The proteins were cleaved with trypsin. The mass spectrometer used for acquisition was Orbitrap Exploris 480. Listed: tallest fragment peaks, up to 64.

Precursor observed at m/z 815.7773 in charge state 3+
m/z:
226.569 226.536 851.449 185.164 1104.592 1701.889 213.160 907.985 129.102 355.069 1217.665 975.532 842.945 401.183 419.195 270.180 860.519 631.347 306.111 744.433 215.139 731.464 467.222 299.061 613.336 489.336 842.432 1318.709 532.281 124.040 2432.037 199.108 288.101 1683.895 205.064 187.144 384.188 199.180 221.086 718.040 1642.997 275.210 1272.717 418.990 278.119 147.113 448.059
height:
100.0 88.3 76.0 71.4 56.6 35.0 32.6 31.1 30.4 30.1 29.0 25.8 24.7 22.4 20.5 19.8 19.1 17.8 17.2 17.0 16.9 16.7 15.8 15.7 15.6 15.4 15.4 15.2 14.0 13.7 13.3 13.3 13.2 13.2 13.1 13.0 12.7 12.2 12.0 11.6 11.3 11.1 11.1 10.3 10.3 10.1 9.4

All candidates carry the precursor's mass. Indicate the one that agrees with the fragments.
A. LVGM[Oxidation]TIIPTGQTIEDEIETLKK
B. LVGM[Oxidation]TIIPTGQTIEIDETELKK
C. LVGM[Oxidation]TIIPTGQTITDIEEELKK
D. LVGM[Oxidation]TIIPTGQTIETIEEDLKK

A
A count of matched b and y ions gives 16 for A, 13 for B, 12 for C and 13 for D.

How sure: near certain
Annotated peaks: y1 (147.113); y2 (275.210); y4 (489.336); y6 (731.464); y7 (860.519); y8 (975.532); y9 (1104.592); y10 (1217.665); y11 (1318.709); y15 (1701.889); y15 2+ (851.449); y16 2+ (907.985); b2 (213.160); b3 (270.180); b6 (631.347); b7 (744.433); y1-H2O (129.102); y15-H2O (1683.895); y15-H2O 2+ (842.432); y15-NH3 2+ (842.945); b6-H2O (613.336); a2 (185.164); TI-CO internal (187.144); PT internal (199.108); GM[Oxidation] internal (205.064); TI internal (215.139); GM[Oxidation]T-H2O internal (288.101); GM[Oxidation]T internal (306.111); PTGQ internal (384.188); GM[Oxidation]TI internal (419.195)